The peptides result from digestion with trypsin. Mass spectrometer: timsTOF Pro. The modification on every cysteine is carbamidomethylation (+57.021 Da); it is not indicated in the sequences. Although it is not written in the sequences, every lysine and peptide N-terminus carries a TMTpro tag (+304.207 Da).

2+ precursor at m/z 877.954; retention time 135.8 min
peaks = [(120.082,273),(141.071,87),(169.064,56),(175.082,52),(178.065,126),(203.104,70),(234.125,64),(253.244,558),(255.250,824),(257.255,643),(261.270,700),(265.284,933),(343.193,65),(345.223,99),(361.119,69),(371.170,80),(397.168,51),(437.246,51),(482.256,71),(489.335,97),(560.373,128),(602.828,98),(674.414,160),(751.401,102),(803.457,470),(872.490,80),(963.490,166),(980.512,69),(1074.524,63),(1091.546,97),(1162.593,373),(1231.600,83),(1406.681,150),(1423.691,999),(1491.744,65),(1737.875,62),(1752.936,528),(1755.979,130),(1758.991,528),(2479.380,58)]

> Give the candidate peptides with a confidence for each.
1. AIANECQANFISI - high, 99%

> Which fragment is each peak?
120.082 imm. F | 489.335 b2 | 560.373 b3 | 674.414 b4 | 803.457 b5 | 963.490 b6 | 1074.524 b7-NH3 | 1091.546 b7 | 1162.593 b8 | 1406.681 b10-NH3 | 1423.691 b10